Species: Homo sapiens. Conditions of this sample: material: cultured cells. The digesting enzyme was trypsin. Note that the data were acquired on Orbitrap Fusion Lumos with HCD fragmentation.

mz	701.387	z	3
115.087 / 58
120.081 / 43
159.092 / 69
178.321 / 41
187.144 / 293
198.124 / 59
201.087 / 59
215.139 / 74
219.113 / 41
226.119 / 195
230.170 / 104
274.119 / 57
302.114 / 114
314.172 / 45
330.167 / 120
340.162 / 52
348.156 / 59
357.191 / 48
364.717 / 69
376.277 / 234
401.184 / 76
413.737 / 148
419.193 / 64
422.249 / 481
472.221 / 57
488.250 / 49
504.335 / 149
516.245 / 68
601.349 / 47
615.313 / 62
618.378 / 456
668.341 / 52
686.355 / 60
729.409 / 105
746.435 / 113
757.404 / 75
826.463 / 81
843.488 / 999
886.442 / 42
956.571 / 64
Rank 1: TIDWVAFAEIIPQNQK[TMT6plex] [99%]
Molecular formula: C95[13C]4H153N22[15N]O27; Intensity explained: 95%; Order not fixed by the main ion series: T1-I2, F7-I10
Peak labels: 120.081 is imm F, 159.092 is imm W, 187.144 is a2+, 198.124 is int PQ-CO, 201.087 is int AE, 215.139 is b2+, 219.113 is int AF, 226.119 is int PQ, 230.170 is whole tag, 274.119 is int DW-CO, 302.114 is int DW, 314.172 is int AEI, 330.167 is b3+, 340.162 is int PQN, 348.156 is int FAE, 357.191 is int WVA, 376.277 is y1+, 401.184 is int DWV, 413.737 is y5-NH3++, 419.193 is int AFAE, 422.249 is y5++, 472.221 is int DWVA, 488.250 is a4+, 504.335 is y2+, 516.245 is b4+, 601.349 is y3-NH3+, 615.313 is b5+, 618.378 is y3+, 668.341 is b6-H2O+, 686.355 is b6+, 729.409 is y4-NH3+, 746.435 is y4+, 826.463 is y5-NH3+, 843.488 is y5+, 886.442 is b8-H2O+, 956.571 is y6+